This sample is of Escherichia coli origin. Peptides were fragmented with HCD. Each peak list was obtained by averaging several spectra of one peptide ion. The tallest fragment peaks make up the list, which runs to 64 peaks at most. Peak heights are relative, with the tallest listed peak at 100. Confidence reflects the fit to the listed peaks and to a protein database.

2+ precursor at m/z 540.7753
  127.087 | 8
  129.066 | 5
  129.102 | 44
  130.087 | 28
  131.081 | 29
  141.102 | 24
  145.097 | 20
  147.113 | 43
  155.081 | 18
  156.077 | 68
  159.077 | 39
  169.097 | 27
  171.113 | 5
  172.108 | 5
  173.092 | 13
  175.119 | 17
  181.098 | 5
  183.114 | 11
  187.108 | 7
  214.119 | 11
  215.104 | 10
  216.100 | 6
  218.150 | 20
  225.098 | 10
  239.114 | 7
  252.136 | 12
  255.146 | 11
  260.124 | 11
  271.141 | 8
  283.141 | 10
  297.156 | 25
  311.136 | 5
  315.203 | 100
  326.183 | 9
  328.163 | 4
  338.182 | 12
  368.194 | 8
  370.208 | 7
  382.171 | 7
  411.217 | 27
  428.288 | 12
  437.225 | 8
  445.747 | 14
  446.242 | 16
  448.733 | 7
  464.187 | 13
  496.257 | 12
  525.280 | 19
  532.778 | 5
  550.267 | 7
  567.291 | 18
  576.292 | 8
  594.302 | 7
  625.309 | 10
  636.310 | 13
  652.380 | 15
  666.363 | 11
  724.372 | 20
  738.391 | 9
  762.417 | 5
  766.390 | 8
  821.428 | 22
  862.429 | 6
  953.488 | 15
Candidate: SATPAQAQAVH 99%
Share of listed intensity explained: 35%
From protein: Triosephosphate isomerase (tpiA, P0A858)
Location: 177-187
Protein's organism: Escherichia coli
Labelled peaks: 156.077 -> y1, 255.146 -> y2, 326.183 -> y3, 525.280 -> y5, 724.372 -> y7, 821.428 -> y8, 411.217 -> y8 2+, 159.077 -> b2, 260.124 -> b3, 636.310 -> y6-NH3, 131.081 -> a2, 271.141 -> internal AQA, 297.156 -> internal PAQ, 328.163 -> internal QAQ, 368.194 -> internal PAQA, 370.208 -> internal AQAV, 496.257 -> internal PAQAQ, 567.291 -> internal PAQAQA